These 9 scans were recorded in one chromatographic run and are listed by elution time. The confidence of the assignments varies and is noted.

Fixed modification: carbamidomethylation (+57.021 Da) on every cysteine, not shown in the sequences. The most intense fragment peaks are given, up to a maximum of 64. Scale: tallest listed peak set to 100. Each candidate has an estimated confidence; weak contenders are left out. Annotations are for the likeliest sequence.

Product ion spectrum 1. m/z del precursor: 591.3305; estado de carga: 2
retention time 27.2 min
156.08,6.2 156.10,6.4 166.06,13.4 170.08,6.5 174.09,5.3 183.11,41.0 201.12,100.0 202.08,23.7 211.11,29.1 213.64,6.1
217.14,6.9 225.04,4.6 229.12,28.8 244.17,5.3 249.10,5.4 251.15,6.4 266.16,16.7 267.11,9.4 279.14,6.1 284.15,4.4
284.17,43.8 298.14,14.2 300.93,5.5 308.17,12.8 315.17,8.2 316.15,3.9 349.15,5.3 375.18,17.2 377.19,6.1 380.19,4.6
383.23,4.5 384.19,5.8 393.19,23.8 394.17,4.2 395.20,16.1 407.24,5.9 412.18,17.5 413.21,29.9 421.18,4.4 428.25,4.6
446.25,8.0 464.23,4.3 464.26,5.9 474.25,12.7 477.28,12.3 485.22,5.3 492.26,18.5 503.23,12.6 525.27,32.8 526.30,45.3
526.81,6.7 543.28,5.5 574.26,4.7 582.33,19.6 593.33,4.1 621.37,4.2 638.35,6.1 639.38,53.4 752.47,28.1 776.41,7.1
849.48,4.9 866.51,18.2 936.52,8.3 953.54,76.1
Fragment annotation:
mz,ion
174.09,int SN-CO
201.12,a2
202.08,int SN
211.11,b2-H2O
229.12,b2
249.10,int EH-H2O
266.16,y2-H2O
267.11,int EH
284.17,y2
298.14,b3-H2O
315.17,int SNL
316.15,b3
380.19,int IEH
395.20,y3-H2O
412.18,b4-H2O
413.21,y3
428.25,int SNLL
477.28,y8++
525.27,b5-H2O
526.30,y4
526.81,y9++
543.28,b5
582.33,precursor-H2O++
621.37,y5-H2O
638.35,b6-H2O
639.38,y5
752.47,y6
849.48,y7-NH3
866.51,y7
936.52,y8-NH3
953.54,y8
Candidate: EVSNLLIEHK
Est. probability: 99%

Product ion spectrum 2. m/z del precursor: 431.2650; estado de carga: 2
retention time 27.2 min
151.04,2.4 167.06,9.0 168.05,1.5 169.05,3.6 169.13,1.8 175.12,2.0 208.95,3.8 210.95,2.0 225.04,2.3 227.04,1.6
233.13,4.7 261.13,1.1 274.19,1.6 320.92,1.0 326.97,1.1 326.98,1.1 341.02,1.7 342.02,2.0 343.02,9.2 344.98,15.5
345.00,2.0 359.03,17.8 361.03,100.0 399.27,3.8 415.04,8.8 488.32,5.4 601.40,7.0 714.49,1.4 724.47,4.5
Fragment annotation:
mz,ion
175.12,y1
233.13,a2
261.13,b2
399.27,precursor-CH4SO++
488.32,y4
601.40,y5
714.49,y6
Candidate: M[Oxidation]IISILR
Est. probability: 30%
Competing matches: M[Oxidation]ILSILR (prob. 30%); M[Oxidation]IISLIR (prob. 30%)

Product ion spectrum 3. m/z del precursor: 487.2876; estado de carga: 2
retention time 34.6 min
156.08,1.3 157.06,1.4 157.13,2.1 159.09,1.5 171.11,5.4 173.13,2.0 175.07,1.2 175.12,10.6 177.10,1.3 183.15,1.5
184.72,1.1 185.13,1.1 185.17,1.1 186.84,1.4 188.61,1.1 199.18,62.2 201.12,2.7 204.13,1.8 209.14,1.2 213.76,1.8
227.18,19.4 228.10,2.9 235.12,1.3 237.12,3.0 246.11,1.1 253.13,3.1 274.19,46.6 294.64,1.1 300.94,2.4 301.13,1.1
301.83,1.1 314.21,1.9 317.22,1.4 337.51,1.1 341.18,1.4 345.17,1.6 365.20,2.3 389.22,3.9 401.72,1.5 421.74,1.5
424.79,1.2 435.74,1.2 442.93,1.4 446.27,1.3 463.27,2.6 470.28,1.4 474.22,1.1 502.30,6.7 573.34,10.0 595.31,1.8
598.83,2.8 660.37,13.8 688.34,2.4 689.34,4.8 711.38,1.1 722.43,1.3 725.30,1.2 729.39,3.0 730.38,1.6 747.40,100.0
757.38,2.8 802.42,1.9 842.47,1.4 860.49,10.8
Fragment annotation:
mz,ion
157.06,int SS-H2O
157.13,int AI-CO
173.13,int LS-CO
175.07,int SS
175.12,y1
185.13,int AI
199.18,a2
201.12,int LS
227.18,b2
228.10,int SSA-H2O
246.11,int SSA
274.19,y2
314.21,b3
365.20,y7-H2O++
389.22,y3
421.74,y8-H2O++
502.30,y4
573.34,y5
660.37,y6
729.39,y7-H2O
730.38,y7-NH3
747.40,y7
842.47,y8-H2O
860.49,y8
Candidate: LLSSAIDVR
Est. probability: 99%

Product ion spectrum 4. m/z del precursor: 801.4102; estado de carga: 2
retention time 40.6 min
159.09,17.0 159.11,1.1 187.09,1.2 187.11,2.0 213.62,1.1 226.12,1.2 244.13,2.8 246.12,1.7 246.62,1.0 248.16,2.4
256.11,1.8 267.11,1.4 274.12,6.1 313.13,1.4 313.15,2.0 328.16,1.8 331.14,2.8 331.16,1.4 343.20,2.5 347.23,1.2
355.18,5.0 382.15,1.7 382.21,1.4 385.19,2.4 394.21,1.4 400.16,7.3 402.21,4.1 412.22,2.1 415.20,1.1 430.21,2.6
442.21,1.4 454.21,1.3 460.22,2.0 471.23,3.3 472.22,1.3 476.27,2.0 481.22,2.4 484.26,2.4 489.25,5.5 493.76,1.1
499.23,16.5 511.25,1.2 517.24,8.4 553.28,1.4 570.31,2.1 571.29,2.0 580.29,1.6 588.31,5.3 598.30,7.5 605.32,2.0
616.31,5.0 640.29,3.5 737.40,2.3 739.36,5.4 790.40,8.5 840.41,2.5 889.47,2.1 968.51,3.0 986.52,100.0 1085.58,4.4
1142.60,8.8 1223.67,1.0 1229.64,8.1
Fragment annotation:
mz,ion
159.09,imm. W
159.11,a2
187.11,b2
226.12,int SGV-H2O
244.13,int SGV
246.12,int SW-CO
248.16,y2
256.11,int SW-H2O
274.12,int SW
313.13,int WSG-H2O
331.14,int WSG
347.23,y3
355.18,b3-H2O
382.21,int PVGQ
430.21,int WSGV
442.21,b4-H2O
460.22,b4
476.27,y4
489.25,a5
493.76,y9++
499.23,b5-H2O
511.25,int PVGQE
517.24,b5
588.31,a6
598.30,b6-H2O
605.32,y5
616.31,b6
640.29,int PVGQEE
790.40,y7
889.47,y8
968.51,y9-H2O
986.52,y9
1085.58,y10
1142.60,y11
1229.64,y12
Candidate: VSWSGVPVGQEEVTK
Est. probability: 99%

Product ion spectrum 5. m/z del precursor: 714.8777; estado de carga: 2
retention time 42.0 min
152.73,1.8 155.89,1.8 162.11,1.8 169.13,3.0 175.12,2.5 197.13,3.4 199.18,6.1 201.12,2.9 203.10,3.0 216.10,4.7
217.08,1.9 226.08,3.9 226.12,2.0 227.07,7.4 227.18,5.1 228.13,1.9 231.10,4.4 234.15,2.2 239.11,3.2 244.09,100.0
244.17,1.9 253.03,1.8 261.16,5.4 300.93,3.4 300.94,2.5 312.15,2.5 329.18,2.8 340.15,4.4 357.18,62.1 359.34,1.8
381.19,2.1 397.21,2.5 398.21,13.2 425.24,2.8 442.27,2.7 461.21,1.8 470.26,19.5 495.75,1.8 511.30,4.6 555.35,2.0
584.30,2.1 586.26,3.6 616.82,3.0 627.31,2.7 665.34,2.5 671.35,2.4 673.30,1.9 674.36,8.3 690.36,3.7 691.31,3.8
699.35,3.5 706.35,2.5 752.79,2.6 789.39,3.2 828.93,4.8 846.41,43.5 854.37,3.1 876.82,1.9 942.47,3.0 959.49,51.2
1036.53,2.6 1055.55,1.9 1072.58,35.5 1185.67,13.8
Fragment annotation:
mz,ion
199.18,int II-CO
216.10,a2
226.08,b2-H2O
227.07,b2-NH3
227.18,int II
244.09,b2
261.16,y2
329.18,a3
340.15,b3-NH3
357.18,b3
381.19,y3-NH3
398.21,y3
442.27,a4
470.26,b4
511.30,y4
674.36,y5
789.39,y6
846.41,y7
942.47,y8-NH3
959.49,y8
1055.55,y9-NH3
1072.58,y9
1185.67,y10
Candidate: DQIIIGDYLHNK
Est. probability: 99%

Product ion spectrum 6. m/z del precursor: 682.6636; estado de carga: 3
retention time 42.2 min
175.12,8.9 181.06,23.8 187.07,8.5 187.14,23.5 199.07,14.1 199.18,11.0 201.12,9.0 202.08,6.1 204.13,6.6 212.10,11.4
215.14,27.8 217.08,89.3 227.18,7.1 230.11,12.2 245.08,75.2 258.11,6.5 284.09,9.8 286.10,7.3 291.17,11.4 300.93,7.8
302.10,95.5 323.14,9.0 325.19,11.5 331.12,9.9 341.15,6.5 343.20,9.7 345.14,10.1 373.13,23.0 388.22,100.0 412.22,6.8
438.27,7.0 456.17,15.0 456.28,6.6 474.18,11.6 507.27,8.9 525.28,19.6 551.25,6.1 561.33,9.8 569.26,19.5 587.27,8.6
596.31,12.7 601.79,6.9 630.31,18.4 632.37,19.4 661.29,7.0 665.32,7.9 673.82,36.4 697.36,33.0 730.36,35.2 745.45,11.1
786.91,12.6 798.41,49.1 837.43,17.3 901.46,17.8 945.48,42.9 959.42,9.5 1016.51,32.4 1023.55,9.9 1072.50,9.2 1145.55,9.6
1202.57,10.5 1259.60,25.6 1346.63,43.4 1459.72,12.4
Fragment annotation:
mz,ion
187.07,int EG
187.14,int TL-CO
199.18,int LL-CO
201.12,int LS
202.08,int SGG
204.13,y2
212.10,int GAT-H2O
215.14,int TL
217.08,a2
227.18,int LL
230.11,int GAT
245.08,b2
258.11,int EGA
284.09,b3-H2O
291.17,y3
302.10,b3
331.12,int SGGE
343.20,int GATL
345.14,a4
373.13,b4
388.22,y4
456.17,b5-H2O
474.18,b5
507.27,y5-H2O
525.28,y5
569.26,b6-H2O
587.27,b6
596.31,y6
601.79,y12++
630.31,y13++
673.82,y14++
697.36,y7
730.36,y15++
786.91,y16++
798.41,y8
837.43,y17++
901.46,y19++
945.48,y9
1016.51,y10
1145.55,y11
1202.57,y12
1259.60,y13
1346.63,y14
1459.72,y15
Candidate: DEGATLLSGGEAFTTAHPSGK
Est. probability: 99%

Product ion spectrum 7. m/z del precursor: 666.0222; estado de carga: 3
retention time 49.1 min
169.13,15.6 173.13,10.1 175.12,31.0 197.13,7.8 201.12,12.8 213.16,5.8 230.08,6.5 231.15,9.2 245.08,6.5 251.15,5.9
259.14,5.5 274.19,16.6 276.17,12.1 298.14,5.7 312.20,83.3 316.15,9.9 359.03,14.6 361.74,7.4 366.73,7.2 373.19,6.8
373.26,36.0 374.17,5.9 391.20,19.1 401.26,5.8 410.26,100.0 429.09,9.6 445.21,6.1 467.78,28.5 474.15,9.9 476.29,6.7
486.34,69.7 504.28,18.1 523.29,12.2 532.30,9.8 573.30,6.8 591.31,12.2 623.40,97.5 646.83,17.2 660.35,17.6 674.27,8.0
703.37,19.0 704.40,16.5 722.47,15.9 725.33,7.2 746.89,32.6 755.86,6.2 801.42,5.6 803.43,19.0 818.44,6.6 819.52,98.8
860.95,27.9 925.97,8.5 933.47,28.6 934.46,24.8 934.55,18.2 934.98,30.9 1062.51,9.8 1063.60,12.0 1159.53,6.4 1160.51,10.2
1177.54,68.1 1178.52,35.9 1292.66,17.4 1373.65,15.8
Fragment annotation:
mz,ion
169.13,int PV-CO
173.13,int LS-CO
175.12,y1
197.13,int PV
201.12,int LS
213.16,int LV
230.08,int ND
245.08,int DE
251.15,int HL
259.14,b2-NH3
274.19,y2
276.17,b2
298.14,int DLS-H2O
312.20,y5++
316.15,int DLS
361.74,y6++
373.19,b3-H2O
373.26,y3
374.17,b3-NH3
391.20,b3
410.26,y7++
467.78,y8++
474.15,int NDED
476.29,a4
486.34,y4
504.28,b4
523.29,y9-H2O++
532.30,y9++
573.30,b5-H2O
591.31,b5
623.40,y5
646.83,y11++
660.35,precursor-NH3+++
703.37,y12++
704.40,b6
722.47,y6
746.89,y13++
755.86,b13++
801.42,b7-NH3
803.43,y14++
818.44,b7
819.52,y7
860.95,y15++
925.97,y16-NH3++
933.47,b8
934.55,y8
1062.51,b9
1159.53,b10-H2O
1160.51,b10-NH3
1177.54,b10
1292.66,y11
1373.65,b12
Candidate: KFDLSLNDEDPVHLVVR
Est. probability: 99%

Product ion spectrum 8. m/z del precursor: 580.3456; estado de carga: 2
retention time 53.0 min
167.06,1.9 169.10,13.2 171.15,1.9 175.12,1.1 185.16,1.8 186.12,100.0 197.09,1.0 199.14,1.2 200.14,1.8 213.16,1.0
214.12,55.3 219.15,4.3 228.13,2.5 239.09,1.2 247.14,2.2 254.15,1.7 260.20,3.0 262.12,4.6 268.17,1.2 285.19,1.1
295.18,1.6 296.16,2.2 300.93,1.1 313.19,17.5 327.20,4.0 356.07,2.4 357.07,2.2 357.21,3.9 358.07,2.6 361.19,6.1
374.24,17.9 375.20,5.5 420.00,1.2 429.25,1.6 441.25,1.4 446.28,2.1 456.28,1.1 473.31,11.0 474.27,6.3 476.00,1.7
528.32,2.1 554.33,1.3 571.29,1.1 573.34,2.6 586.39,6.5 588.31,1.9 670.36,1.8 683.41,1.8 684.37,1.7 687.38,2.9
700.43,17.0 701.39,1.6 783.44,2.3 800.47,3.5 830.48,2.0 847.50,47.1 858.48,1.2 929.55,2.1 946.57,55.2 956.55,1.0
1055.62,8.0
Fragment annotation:
mz,ion
171.15,int VV-CO
185.16,int LV-CO
186.12,a2
197.09,b2-NH3
199.14,int VV
200.14,int NL-CO
213.16,int LV
214.12,b2
219.15,int VF-CO
228.13,int NL
247.14,int VF
260.20,y2
262.12,int FN
285.19,a3
295.18,b3-H2O
296.16,b3-NH3
313.19,b3
327.20,int NLV
357.21,y3-NH3
361.19,int VFN
374.24,y3
375.20,int FNL
441.25,int NLVN
456.28,y4-NH3
473.31,y4
474.27,int VFNL
586.39,y5
670.36,b6-NH3
683.41,y6-NH3
687.38,b6
700.43,y6
830.48,y7-NH3
847.50,y7
929.55,y8-NH3
946.57,y8
Candidate: NVVFNLVNLK
Est. probability: 99%

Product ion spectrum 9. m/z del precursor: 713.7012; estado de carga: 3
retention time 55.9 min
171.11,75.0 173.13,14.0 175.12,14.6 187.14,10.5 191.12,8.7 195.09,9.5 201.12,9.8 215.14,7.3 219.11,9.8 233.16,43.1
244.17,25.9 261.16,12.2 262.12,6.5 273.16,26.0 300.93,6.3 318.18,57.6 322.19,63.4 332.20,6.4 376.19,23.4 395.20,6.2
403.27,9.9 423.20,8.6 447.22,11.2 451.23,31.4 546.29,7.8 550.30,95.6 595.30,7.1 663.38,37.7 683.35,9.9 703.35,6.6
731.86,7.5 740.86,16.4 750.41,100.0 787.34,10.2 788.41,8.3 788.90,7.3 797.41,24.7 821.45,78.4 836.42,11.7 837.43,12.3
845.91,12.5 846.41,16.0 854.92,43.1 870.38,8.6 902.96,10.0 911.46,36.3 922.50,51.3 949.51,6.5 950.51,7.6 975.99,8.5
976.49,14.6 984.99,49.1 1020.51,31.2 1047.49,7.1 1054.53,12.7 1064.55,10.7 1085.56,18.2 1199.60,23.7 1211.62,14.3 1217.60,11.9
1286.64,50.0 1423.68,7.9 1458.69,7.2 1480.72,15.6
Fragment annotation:
mz,ion
171.11,b2
173.13,int SI-CO
175.12,y1
191.12,int AF-CO
195.09,int GH
201.12,int SI
219.11,int AF
233.16,int FI-CO
261.16,int FI
318.18,b3
322.19,y2
332.20,y5++
376.19,int FID
395.20,int IGHS
423.20,int DIGH
447.22,int AFID
451.23,y3
546.29,b5
550.30,y4
663.38,y5
703.35,y12-H2O++
731.86,y13-H2O++
740.86,y13++
750.41,y6
788.90,y14-NH3++
797.41,y14++
821.45,y7
836.42,b16-NH3++
845.91,y15-H2O++
846.41,y15-NH3++
854.92,y15++
911.46,y16++
922.50,y8
975.99,y17-H2O++
976.49,y17-NH3++
984.99,y17++
1020.51,y18++
1054.53,b10
1085.56,y9
1199.60,y10
1217.60,b11
1286.64,y11
1458.69,b14-H2O
1480.72,y13
Candidate: VAFIDIGHSNYTASIVEFR
Est. probability: 99%

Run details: Proteome-wide survey of lysine lactylation in the necrotrophic plant pathogen Botrytis cinerea. Mycelial proteins from a pooled set of cultures were digested, lactylated peptides were enriched with a pan anti-lactyllysine antibody and identified by LC-MS/MS; there is no comparison between conditions. The sample: organism: Botrytis cinerea; strain: B05.10; material: mycelium; genotype: wild type; medium: YEPD; extract: anti-lactyllysine enriched tryptic peptides. The proteins had been digested by trypsin. Spectra were recorded on Q Exactive HF using HCD fragmentation.